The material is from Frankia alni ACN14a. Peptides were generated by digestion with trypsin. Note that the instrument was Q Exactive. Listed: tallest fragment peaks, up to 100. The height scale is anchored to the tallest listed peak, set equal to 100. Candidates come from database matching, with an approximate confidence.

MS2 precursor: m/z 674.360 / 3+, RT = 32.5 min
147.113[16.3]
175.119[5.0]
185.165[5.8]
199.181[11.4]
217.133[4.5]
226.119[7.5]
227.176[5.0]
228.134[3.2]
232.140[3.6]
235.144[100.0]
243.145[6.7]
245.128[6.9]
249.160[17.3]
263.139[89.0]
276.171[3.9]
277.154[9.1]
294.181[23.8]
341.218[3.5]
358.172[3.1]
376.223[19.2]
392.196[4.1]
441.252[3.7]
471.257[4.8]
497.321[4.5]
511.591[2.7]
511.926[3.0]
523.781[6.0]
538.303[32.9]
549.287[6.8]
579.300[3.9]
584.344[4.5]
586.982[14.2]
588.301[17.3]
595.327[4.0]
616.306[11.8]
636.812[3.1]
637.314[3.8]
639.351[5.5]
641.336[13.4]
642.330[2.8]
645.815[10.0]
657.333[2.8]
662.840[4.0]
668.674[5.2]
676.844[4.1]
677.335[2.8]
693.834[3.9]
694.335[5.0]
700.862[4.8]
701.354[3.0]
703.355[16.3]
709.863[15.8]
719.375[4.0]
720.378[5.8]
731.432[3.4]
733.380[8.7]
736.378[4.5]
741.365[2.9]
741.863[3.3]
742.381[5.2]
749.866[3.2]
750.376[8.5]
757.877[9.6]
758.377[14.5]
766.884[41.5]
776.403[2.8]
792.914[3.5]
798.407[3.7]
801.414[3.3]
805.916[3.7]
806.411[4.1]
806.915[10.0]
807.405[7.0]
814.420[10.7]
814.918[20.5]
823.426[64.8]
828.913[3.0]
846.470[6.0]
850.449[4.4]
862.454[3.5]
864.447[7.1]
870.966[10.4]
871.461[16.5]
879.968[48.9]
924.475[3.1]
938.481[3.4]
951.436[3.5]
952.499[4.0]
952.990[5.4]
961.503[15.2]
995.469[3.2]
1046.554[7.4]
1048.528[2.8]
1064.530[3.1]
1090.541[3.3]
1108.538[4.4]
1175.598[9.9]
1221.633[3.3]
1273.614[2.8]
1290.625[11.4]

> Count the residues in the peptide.
It has 17 residues.

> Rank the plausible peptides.
VYILNKDEGGRHTPFFK
ID confidence: near certain

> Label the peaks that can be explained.
a2 (235.144), b2 (263.139), y14 2+ (823.426), y15 2+ (879.968), y13 2+ (766.884), y4 (538.303), y2 (294.181), y14-NH3 2+ (814.918), b3 (376.223), y10 2+ (588.301), y15-NH3 2+ (871.461), y1 (147.113), y12 2+ (709.863), y16 2+ (961.503), y13-NH3 2+ (758.377), y15 3+ (586.982), y16 3+ (641.336), y11 (1290.625), internal IL-CO (199.181), y14-H2O 2+ (814.420), y15-H2O 2+ (870.966), y11 2+ (645.815), y10 (1175.598), y13-H2O 2+ (757.877), y2-NH3 (277.154), b13-H2O 2+ (733.380), y9 (1046.554), b15 2+ (864.447), b2-H2O (245.128), y14 3+ (549.287), internal NK (243.145), b7 (846.470), y9 2+ (523.781), y5 (639.351), y16-NH3 2+ (952.990), b13 2+ (742.381), internal IL (227.176), internal LNKD (471.257), y12-H2O 2+ (700.862), internal PFF (392.196), y16-H2O 2+ (952.499), y2-H2O (276.171), y10-H2O 2+ (579.300), y11-H2O 2+ isotope (637.314), y3 (441.252), internal ILN (341.218), internal LN (228.134), internal NKD (358.172), y11-H2O 2+ (636.812), y12-NH3 2+ (701.354), y6 (776.403)